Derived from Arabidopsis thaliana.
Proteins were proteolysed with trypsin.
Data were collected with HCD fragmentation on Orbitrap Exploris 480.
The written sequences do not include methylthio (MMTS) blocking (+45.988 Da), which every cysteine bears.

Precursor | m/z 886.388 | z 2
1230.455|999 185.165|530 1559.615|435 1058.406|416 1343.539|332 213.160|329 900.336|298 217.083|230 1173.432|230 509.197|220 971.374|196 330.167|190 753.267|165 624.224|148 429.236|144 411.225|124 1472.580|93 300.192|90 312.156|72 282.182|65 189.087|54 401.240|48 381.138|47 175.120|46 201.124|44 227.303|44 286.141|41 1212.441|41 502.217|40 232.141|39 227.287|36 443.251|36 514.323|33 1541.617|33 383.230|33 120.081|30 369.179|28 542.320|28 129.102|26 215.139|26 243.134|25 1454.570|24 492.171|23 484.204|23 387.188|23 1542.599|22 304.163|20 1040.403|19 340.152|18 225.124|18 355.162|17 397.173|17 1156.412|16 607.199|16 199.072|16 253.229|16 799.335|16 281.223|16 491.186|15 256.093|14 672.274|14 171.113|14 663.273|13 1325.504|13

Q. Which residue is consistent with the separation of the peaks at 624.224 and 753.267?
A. A difference of 129.043 is observed; it matches glutamate (E), residue mass 129.043.

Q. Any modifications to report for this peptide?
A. No, none to report.

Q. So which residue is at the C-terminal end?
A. Arginine, written R.

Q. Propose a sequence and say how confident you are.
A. VISELGDSAFEDQCGR (near certain, 99%)

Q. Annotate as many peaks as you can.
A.
y11+	1230.455
a2+	185.165
y14+	1559.615
y9+	1058.406
y12+	1343.539
b2+	213.160
y7+	900.336
internal-SE	217.083
y10+	1173.432
y4+	509.197
y8+	971.374
internal-ISE	330.167
y6+	753.267
y5+	624.224
b4+	429.236
b4-H2O+	411.225
y13+	1472.580
b3+	300.192
internal-ISE-H2O	312.156
b3-H2O+	282.182
internal-SE-CO	189.087
a4+	401.240
y3+	381.138
y1+	175.120
internal-IS	201.124
internal-LGD	286.141
y11-H2O+	1212.441
y2+	232.141
internal-ISEL	443.251
a5+	514.323
y14-H2O+	1541.617
immonium F	120.081
b5+	542.320
internal-EL-CO	215.139
internal-EL	243.134
y13-H2O+	1454.570
y4-NH3+	492.171
internal-SELG	387.188
y14-NH3+	1542.599
y9-H2O+	1040.403
internal-EL-H2O	225.124
y10-NH3+	1156.412
y5-NH3+	607.199
internal-SE-H2O	199.072
y4-H2O+	491.186
y12++	672.274
internal-LG	171.113
y12-H2O++	663.273

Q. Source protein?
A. Beta carbonic anhydrase 1, chloroplastic (BCA1, P27140), residues 264 to 279 (not unique: other genes encoding it, 2).